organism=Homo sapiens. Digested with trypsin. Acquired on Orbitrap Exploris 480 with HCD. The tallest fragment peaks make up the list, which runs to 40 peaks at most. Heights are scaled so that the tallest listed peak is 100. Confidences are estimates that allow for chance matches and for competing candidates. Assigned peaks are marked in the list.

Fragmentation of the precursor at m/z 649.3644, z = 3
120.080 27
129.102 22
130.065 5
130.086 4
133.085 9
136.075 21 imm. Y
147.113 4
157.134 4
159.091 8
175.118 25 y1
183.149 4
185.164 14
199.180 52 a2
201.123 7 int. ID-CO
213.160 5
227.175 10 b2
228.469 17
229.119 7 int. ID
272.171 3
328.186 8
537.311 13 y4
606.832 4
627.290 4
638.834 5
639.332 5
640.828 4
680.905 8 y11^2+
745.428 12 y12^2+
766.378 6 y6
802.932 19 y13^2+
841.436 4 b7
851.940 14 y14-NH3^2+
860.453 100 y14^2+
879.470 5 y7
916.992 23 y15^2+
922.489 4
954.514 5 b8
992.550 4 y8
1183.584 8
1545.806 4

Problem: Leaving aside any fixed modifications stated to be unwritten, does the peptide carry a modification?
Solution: No modifications to list.

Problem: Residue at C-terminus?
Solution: R, arginine.

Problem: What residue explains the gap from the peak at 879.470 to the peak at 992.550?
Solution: They sit 113.080 apart, and that matches leucine or isoleucine (L/I) (residue mass 113.084).

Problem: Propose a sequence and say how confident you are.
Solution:
1. LIDDEVRILINDAYKR, 99%